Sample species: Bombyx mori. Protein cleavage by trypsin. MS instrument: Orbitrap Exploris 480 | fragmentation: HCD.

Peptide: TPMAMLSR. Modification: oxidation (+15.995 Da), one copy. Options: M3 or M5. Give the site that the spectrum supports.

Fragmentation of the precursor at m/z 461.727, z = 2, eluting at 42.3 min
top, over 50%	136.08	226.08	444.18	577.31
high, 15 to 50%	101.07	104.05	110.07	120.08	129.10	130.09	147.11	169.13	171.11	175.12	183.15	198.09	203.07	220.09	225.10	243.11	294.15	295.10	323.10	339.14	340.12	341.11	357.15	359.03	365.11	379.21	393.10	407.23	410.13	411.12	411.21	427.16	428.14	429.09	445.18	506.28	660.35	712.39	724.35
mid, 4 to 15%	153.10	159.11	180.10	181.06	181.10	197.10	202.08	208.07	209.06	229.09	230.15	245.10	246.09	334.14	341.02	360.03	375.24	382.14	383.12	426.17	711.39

Site: M3. Peptide: TPM(+15.99)AMLSR. The evidence from y4 at 506.28 and y5 at 577.31 fits M3 and not M5.

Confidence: 0.99
Ion assignments:
- 577.31: y5
- 660.35: y6-CH4SO
- 411.21: y7^2
- 379.21: y7-CH4SO^2
- 506.28: y4
- 724.35: y6
- 104.05: imm. M
- 175.12: y1
- 171.11: a2
- 375.24: y3
- 181.10: b2-H2O